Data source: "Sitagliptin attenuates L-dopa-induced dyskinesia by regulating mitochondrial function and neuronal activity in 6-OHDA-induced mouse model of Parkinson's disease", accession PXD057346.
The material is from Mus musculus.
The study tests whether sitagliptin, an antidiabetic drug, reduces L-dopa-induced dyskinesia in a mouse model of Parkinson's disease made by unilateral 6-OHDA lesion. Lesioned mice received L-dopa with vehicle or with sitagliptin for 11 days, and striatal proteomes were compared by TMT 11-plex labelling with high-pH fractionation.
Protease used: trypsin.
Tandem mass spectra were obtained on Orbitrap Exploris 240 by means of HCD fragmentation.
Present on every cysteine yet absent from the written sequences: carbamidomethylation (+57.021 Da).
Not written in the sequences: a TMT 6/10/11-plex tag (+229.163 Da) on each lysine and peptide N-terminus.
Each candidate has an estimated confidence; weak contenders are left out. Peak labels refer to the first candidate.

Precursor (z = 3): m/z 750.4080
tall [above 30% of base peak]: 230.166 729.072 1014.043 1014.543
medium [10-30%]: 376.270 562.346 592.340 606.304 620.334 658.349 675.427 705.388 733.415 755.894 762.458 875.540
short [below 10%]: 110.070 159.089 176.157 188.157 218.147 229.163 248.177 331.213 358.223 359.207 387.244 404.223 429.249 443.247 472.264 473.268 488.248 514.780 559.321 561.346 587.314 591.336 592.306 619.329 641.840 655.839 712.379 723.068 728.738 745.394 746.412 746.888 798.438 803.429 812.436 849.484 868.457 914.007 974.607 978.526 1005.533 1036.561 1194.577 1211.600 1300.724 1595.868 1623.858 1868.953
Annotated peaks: y1 at 376.270, y2 at 562.346, y3 at 675.427, y4 at 762.458, y5 at 875.540, y6 at 974.607, b1 at 359.207, b2 at 488.248, b3 at 587.314, b4 at 658.349, b6++ at 443.247, y9-CH4SO at 1300.724, b6-NH3 at 868.457, b9-CH4SO at 1211.600, b13-CH4SO at 1623.858, a1 at 331.213, a3 at 559.321, precursor-CH4SO+++ at 729.072, immonium W at 159.089, whole tag at 230.166
Interpretation: EEVAARM(+15.99)NEVISLWK (99%)
Modifications: oxidation on M7; Monoisotopic mass: 2248.2291 Da; Matched intensity: 48%; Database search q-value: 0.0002; Source protein: Spectrin alpha chain, non-erythrocytic 1 (Sptan1, P16546); Protein's organism: Mus musculus; Precursor neutral mass: 2248.202 Da